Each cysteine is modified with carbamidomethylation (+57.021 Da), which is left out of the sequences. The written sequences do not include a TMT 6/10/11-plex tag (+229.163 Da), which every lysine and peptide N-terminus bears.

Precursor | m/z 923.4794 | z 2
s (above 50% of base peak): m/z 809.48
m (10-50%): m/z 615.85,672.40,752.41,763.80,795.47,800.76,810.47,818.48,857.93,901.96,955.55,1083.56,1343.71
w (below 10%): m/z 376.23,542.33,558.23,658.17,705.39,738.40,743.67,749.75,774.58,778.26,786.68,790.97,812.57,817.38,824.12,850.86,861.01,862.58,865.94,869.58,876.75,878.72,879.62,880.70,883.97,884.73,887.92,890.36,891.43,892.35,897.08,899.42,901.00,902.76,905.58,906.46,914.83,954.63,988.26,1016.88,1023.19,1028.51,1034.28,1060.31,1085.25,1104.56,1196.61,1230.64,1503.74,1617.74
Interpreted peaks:
  891.43 y7
  1028.51 y8
  558.23 b3
  705.39 b4
  818.48 b5
  955.55 b6
  1083.56 b7
  542.33 b7^2
  1230.64 b8
  615.85 b8^2
  1343.71 b9
  672.40 b9^2
  1503.74 b10
  752.41 b10^2
  1617.74 b11
  809.48 b11^2
  857.93 b12^2
  892.35 y7 iso1
Proposed sequence: AQEFIHQFLCNPL
Probability correct: 99%
Modifications: only the fixed ones | Chemical formula: C82[13C]4H129N20[15N]O22S | Calculated mass: 1844.9446 Da | Precursor error: -0.2 ppm | Backbone bonds with an ion: 10 of 12 | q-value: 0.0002 | Protein match: Type II inositol 1,4,5-trisphosphate 5-phosphatase (INPP5B, P32019) | Residues: 981-993 | Observed mass: 1844.944 Da | Order taken from the database: A1-E3

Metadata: The sample derives from Homo sapiens. Sample details: fraction: 5. enzyme=trypsin. Acquisition details: instrument Orbitrap Fusion Lumos, fragmentation CID. Fragment tolerance: 0.5 m/z.